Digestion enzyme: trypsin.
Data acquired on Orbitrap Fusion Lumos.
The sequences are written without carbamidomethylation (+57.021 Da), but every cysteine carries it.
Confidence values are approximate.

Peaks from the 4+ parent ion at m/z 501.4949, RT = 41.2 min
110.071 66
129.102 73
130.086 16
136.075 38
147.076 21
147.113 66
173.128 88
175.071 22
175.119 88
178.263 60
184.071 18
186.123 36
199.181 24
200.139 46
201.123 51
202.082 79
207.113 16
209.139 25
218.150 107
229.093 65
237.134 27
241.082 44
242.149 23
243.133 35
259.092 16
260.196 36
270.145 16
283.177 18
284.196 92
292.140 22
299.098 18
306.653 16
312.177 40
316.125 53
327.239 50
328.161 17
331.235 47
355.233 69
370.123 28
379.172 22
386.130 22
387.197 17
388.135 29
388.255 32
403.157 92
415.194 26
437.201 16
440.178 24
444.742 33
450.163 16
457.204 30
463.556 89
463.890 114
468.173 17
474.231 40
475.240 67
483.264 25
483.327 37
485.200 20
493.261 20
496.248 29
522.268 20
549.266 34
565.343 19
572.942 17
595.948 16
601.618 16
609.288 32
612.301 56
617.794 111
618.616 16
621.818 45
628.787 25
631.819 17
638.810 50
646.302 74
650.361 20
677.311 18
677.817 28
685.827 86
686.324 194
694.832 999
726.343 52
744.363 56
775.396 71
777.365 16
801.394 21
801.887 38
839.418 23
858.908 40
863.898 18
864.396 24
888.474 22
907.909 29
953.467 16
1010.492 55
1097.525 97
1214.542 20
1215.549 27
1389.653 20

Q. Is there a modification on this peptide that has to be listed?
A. No, there is none to report.

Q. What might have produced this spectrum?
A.
#1 ISSNNVPGHSGNLNHYHR (99%)

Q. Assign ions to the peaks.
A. 110.071 immonium H | 136.075 immonium Y | 147.076 SS-CO internal | 173.128 a2 | 175.071 SS internal | 175.119 y1 | 184.071 SN-H2O internal | 201.123 b2 | 202.082 SN internal | 229.093 NN internal | 270.145 b3-H2O | 292.140 PGH internal | 306.653 y4++ | 312.177 y2 | 316.125 SNN internal | 328.161 NNV internal | 379.172 PGHS internal | 403.157 SSNN internal | 415.194 SNNV internal | 463.556 y12+++ | 463.890 y12+++ isotope | 475.240 y3 | 549.266 y9++ | 601.618 y16+++ | 609.288 y10-NH3++ | 612.301 y4 | 617.794 y10++ | 646.302 y11++ | 685.827 y12-H2O++ | 686.324 y12-NH3++ | 694.832 y12++ | 726.343 y5 | 744.363 y13++ | 801.394 y14++ | 839.418 y6 | 953.467 y7 | 1010.492 y8 | 1097.525 y9

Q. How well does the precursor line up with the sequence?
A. Expected m/z 501.4952; deviation -0.6 ppm.

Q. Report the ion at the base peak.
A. m/z 694.832 is labelled y12++, which refers to the last 12 residues (PGHSGNLNHYHR), charge 2+.

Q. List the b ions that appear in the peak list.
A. b2.